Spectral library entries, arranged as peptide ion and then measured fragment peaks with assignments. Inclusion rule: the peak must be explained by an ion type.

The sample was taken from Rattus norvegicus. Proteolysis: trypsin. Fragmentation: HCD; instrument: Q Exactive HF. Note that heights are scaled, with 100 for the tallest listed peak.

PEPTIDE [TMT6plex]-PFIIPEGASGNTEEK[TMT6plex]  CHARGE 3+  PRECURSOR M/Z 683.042
102.056 5.5 imm. E
120.081 13.2 imm. F
216.099 6.6 internal-GAS
230.170 86.3 tag ion
284.124 28.7 internal-PEG
355.164 7.4 internal-PEGA
376.276 92.2 y1
416.225 4.1 y5-H2O++
442.196 4.5 internal-PEGAS
487.310 8.0 y2-H2O
505.319 40.7 y2
587.376 55.0 b3
634.363 29.4 y3
700.461 100.0 b4
735.412 18.5 y4
832.431 5.1 y5-NH3
849.450 7.4 y5
889.453 7.7 y6-NH3
906.474 13.6 y6
975.491 4.9 y7-H2O
983.577 6.6 b7
993.503 10.6 y7
1054.622 9.4 b8
Assignment confidence: secure

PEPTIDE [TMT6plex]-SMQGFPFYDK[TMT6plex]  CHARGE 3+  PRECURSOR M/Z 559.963
101.072 4.7 imm. Q
104.053 1.2 imm. M
120.081 100.0 imm. F
136.076 19.4 imm. Y
217.134 37.9 internal-FP-CO
230.170 24.8 tag ion
245.129 17.2 internal-FP
279.100 1.7 internal-YD
317.204 4.7 b1
376.276 64.3 y1
420.249 2.1 a2
448.241 12.2 b2
449.748 8.8 y5++
491.303 31.3 y2
548.305 3.5 a3
576.302 16.6 b3
605.328 4.9 a4
616.295 2.1 b4-NH3
633.324 77.0 b4
654.367 53.8 y3
752.398 29.3 a5
780.393 38.7 b5
801.436 21.5 y4
898.487 21.8 y5
996.514 2.1 a7
1024.514 2.9 b7
Assignment confidence: secure

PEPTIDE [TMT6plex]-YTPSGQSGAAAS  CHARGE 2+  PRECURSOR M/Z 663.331
101.072 17.0 imm. Q
106.050 11.2 y1
159.077 27.4 y2-H2O
177.087 26.8 y2
198.087 13.0 internal-SGA-H2O
200.103 14.8 internal-GAA
216.098 32.7 internal-SGA
230.114 36.1 y3-H2O
230.170 76.4 tag ion
271.140 7.6 internal-GAAA
287.135 14.6 internal-SGAA
358.172 15.9 y5-H2O
370.173 13.2 internal-PSGQ
393.233 19.0 b1
494.282 100.0 b2
660.359 24.8 b4-H2O
678.367 82.1 b4
717.375 12.8 b5-H2O
735.390 49.2 b5
863.447 74.0 b6
932.466 7.8 b7-H2O
950.481 19.1 b7
990.474 7.9 b8-NH3
1007.504 41.3 b8
1050.540 17.8 a9
1078.538 47.8 b9
Assignment confidence: secure

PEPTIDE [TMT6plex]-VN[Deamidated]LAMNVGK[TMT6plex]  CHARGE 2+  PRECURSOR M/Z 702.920
230.171 100.0 tag ion
301.243 10.8 a1
329.239 16.4 b1
376.276 49.0 y1
416.270 3.9 a2
433.298 22.7 y2
444.266 31.3 b2
532.365 8.8 y3
539.342 8.3 b3-H2O
557.351 8.5 b3
628.387 14.3 b4
693.913 21.0 precursor-H2O++
694.417 21.5 precursor-H2O++ iso1
777.447 10.1 y5
848.488 9.2 y6
873.473 12.0 b6
874.475 12.8 b6 iso1
961.569 12.5 y7
972.543 7.3 b7
1076.600 13.6 y8
Assignment confidence: secure